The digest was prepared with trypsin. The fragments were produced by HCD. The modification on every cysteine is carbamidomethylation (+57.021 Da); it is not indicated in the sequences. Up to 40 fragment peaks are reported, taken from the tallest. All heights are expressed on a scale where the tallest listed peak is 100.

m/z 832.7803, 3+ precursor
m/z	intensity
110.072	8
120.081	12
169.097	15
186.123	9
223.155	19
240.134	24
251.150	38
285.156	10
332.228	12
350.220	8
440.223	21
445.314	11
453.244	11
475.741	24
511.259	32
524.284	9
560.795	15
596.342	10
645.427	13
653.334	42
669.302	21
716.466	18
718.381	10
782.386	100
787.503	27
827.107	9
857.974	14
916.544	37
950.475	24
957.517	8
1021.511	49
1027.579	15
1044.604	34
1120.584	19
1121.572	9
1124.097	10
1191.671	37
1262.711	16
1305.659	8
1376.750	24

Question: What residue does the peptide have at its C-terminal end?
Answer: Lysine (K)

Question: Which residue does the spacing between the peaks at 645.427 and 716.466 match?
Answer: The peaks are 71.039 apart, matching alanine (A) with residue mass 71.037.

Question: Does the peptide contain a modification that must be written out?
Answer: Yes, the peptide bears oxidation on M4.

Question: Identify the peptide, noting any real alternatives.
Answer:
1. HLVM[+15.9949]GDIPAAVNAFQEAASLLGKK (0.99)

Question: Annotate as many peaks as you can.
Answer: [(110.072, "imm H"), (120.081, "imm F"), (169.097, "int PA"), (186.123, "int GK"), (223.155, "a2"), (240.134, "int PAA"), (251.150, "b2"), (285.156, "int AVN"), (332.228, "y3"), (350.220, "b3"), (440.223, "b8++"), (445.314, "y4"), (453.244, "int PAAVN"), (475.741, "b9++"), (511.259, "b10++"), (524.284, "int PAAVNA"), (560.795, "b11++"), (596.342, "y11++"), (645.427, "y6"), (653.334, "b13++"), (669.302, "b6"), (716.466, "y7"), (782.386, "b7"), (787.503, "y8"), (827.107, "precursor-NH3+++"), (857.974, "y17++"), (916.544, "y9"), (950.475, "b9"), (957.517, "b10-CH4SO"), (1021.511, "b10"), (1027.579, "y10-NH3"), (1044.604, "y10"), (1120.584, "b11"), (1191.671, "y11"), (1262.711, "y12"), (1305.659, "b13"), (1376.750, "y13")]